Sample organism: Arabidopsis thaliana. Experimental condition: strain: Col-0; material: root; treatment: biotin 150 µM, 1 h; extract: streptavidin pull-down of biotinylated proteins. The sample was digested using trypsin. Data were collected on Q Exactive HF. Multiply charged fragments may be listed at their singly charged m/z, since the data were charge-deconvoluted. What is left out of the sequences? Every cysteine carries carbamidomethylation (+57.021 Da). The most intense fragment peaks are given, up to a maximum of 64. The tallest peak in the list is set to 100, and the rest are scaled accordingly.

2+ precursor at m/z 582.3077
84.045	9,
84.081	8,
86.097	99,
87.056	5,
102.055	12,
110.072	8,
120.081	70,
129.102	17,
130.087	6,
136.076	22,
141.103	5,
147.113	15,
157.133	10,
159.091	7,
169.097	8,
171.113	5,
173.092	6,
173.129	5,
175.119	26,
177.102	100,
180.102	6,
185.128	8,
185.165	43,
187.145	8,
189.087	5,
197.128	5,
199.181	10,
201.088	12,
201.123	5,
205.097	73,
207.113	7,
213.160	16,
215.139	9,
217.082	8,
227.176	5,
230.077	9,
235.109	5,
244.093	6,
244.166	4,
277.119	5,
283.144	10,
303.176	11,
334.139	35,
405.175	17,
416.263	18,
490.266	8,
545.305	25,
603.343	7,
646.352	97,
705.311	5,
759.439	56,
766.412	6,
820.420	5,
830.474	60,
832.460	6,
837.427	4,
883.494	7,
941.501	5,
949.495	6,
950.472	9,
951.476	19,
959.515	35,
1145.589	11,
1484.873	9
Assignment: GFEALTEIQR
Estimated confidence: 99%
Next best: none in contention
Modifications: none
Monoisotopic mass: 1162.5982 Da
Share of listed intensity explained: 70%
Cleavages seen: 8 of 9
Observed mass: 1162.601 Da
Peak assignments: imm E-H2O 84.045 | imm L/I 86.097 | imm E 102.055 | imm F 120.081 | internal AL-CO 157.133 | internal EA-CO 173.092 | y1 175.119 | a2 177.102 | internal AL 185.128 | internal LT-CO 187.145 | internal LT-H2O 197.128 | internal EA 201.088 | b2 205.097 | internal LT 215.139 | internal FE 277.119 | y2 303.176 | b3 334.139 | b4 405.175 | y3 416.263 | y4 545.305 | y5 646.352 | y6 759.439 | y7 830.474 | y8-H2O 941.501 | y8 959.515